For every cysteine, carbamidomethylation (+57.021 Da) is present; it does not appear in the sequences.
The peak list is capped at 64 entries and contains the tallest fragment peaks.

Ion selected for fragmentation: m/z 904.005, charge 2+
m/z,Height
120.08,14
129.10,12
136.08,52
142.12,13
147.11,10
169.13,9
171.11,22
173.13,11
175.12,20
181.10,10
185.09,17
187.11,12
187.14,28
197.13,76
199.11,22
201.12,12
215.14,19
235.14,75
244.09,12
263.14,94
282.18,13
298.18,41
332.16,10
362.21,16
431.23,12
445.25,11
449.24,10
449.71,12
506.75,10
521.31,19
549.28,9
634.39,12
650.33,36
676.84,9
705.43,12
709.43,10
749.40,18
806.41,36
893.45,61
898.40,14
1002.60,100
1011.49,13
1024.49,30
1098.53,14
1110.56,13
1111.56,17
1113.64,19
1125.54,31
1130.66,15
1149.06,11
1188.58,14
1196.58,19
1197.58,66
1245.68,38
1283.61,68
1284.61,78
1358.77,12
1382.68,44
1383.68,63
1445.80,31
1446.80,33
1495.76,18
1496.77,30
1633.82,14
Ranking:
1) VYVSLDQPVTALNLFK [confident]
Calculated monoisotopic mass: 1805.9927 Da
Explained intensity: 36%
Protein: Tetratricopeptide repeat protein 8 (TTC8, Q8TAM2)
Organism: Homo sapiens
Residues the ladder does not order: V1-Y2, P8-T10, N13-F15
Peak annotations:
120.08: imm(F)
129.10: y1-H2O
136.08: imm(Y)
147.11: y1
235.14: a2
263.14: b2
298.18: internal PVT
362.21: b3
431.23: b4-H2O
449.24: b4
521.31: y4
634.39: y5
705.43: y6
1002.60: y9
1130.66: y10
1245.68: y11
1358.77: y12
1445.80: y13
1446.80: y13 13C
Probable second peptide in the scan: LTTPTYGDLNHLVSATMSGVTTCLR/3 at m/z 903.45, with y1 175.12, b2 215.14, y4 549.28, y5 650.33, y6 749.40, y8 893.45, y9 1024.49, y10 1125.54, y11 1196.58, y12 1283.61, y13 1382.68, y14 1495.76

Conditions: Species: Homo sapiens. Recorded for this sample: material: stress granule immunoprecipitate; genotype: FUS P525L; treatment: anti-GFP pull-down (GFP-G3BP1); stress: sodium arsenite 0.5 mM. Proteolysis was carried out with trypsin. Acquisition: HCD on Orbitrap Exploris 480.